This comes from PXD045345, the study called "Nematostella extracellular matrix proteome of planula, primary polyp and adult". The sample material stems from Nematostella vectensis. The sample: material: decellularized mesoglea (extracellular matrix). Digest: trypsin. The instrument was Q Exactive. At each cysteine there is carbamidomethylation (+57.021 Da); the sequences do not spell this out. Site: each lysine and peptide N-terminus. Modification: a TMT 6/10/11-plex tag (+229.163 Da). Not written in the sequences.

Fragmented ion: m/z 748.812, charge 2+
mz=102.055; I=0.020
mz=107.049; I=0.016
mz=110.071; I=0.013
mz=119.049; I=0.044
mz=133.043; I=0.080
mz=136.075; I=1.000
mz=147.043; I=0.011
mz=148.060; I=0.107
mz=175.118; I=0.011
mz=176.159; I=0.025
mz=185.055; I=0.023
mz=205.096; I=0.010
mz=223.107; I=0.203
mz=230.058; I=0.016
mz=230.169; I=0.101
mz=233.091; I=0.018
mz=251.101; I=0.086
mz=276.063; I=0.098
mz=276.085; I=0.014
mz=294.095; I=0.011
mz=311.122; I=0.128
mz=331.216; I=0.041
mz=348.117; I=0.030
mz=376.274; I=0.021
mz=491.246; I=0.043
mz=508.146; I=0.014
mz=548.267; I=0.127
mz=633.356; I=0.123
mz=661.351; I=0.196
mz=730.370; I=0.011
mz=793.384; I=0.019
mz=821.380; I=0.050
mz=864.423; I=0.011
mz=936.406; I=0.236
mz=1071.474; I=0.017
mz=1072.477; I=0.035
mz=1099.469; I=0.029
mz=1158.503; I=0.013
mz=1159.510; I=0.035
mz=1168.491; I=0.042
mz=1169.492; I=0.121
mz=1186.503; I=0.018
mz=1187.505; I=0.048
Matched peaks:
y1 148.060
y2 311.122
b1 331.216
b2 491.246
b3 548.267
b4 661.351
b5 821.380
b6 936.406
b7 1099.469
b8 1186.503
b8-H2O 1168.491
a4 633.356
a5 793.384
a7 1071.474
a8 1158.503
int. YS-CO 223.107
int. YS-H2O 233.091
int. YS 251.101
int. CD 276.063
E immonium 102.055
C(cam) immonium 133.043
Y immonium 136.075
intact tag 230.169
Proposed peptides:
- TCGICDYSYE, probability 99%
Explained intensity: 84%; Backbone bonds with an ion: 9 of 9; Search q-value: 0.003; Protein's organism: Nematostella vectensis; Residues the ladder does not order: none